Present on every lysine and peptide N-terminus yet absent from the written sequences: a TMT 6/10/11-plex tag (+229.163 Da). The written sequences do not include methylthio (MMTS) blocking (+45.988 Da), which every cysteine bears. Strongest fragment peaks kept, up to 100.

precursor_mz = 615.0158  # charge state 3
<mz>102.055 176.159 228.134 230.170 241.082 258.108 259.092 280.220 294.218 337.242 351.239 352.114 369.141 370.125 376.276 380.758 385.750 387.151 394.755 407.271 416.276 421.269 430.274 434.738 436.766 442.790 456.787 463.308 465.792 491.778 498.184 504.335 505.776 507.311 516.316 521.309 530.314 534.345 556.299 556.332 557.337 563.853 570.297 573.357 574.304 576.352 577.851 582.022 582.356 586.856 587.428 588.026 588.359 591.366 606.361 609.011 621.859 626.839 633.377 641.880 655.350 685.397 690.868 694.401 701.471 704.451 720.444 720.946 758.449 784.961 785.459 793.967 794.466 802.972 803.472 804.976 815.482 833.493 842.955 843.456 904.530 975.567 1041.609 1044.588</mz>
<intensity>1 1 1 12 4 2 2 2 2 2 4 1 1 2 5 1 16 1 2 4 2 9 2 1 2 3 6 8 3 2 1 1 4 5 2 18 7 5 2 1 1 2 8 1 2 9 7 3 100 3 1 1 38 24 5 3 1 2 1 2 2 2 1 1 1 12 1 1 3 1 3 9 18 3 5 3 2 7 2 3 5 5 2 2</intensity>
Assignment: KNS(ph)AAELGASK (prob. 0.99)
Mods: phosphorylation on S3
Elemental formula: C68[13C]12H139N17[15N]3O26P
Intensity explained: 62%
From protein: SH2 domain-containing adapter protein E (She, Q8BSD5)
Neutral mass: 1842.026 Da
Order not fixed by the main ion series: none
What each peak is: 376.276 y1, 463.308 y2, 534.345 y3, 591.366 y4, 704.451 y5, 833.493 y6, 904.530 y7, 975.567 y8, 587.428 b1, 294.218 b1²⁺, 701.471 b2, 351.239 b2²⁺, 434.738 b3²⁺, 505.776 b5²⁺, 570.297 b6²⁺, 626.839 b7²⁺, 655.350 b8²⁺, 690.868 b9²⁺, 573.357 y4-H2O, 815.482 y6-H2O, 1044.588 y9-H3PO4, 385.750 b3-H3PO4²⁺, 421.269 b4-H3PO4²⁺, 456.787 b5-H3PO4²⁺, 1041.609 b6-H3PO4, 521.309 b6-H3PO4²⁺, 577.851 b7-H3PO4²⁺, 606.361 b8-H3PO4²⁺, 641.880 b9-H3PO4²⁺, 685.397 b10-H3PO4²⁺, 582.356 precursor-H3PO4³⁺, 609.011 precursor-H2O³⁺, 102.055 imm(E), 230.170 intact tag

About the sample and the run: Material from Mus musculus was analysed. The sample: strain: C57BL/6J; material: quadriceps muscle; extract: TiO2 phosphopeptide enrichment (acetyl-lysine flow-through); sex: male; mixed groups: young, aged, aged + Corylin, pooled reference. The sample was digested using trypsin. What were the spectra measured on? Orbitrap Fusion Lumos.